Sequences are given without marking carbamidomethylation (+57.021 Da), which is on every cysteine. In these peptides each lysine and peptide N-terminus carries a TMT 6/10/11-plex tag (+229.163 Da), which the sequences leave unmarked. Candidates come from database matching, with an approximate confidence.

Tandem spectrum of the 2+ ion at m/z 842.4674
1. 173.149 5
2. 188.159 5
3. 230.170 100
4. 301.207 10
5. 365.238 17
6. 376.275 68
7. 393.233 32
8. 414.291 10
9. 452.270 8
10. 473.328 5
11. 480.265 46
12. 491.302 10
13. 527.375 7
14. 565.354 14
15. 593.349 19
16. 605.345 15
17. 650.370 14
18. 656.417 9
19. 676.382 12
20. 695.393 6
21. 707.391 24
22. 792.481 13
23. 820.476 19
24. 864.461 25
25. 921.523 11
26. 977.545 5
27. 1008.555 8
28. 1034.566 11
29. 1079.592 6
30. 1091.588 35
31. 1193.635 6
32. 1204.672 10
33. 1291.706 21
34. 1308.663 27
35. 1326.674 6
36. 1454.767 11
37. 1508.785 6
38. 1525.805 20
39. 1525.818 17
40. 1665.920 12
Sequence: YSIGGITSANDK
How sure: 0.99
Error: -2.5 ppm
Intensity explained: 82%
Backbone bonds with an ion: 11 of 11
Order taken from the database: none
Fragment ions: y1 = 376.275, y2 = 491.302, y3 = 605.345, y4 = 676.382, y6 = 864.461, y7 = 977.545, y8 = 1034.566, y9 = 1091.588, y10 = 1204.672, y11 = 1291.706, b1 = 393.233, b2 = 480.265, b3 = 593.349, b4 = 650.370, b5 = 707.391, b6 = 820.476, b7 = 921.523, b8 = 1008.555, b9 = 1079.592, b10 = 1193.635, b11 = 1308.663, a1 = 365.238, a2 = 452.270, a3 = 565.354, a6 = 792.481, intact tag = 230.170

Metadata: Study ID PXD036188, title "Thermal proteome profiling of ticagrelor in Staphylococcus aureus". Taxonomy: Staphylococcus aureus. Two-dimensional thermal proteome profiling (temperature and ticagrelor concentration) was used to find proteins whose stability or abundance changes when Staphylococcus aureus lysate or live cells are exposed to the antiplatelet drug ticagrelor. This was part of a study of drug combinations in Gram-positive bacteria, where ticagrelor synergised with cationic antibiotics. Cells or lysate treated with ticagrelor doses, heated across a temperature range; soluble protein collected, processed by modified SP3, trypsin-digested, TMT-labelled, analysed by shotgun LC-MS/MS on a Q Exactive Orbitrap. Conditions of this sample: tmt mix: ticagrelor doses and temperatures (2D thermal proteome profiling). Enzyme: trypsin. Instrument used: Q Exactive.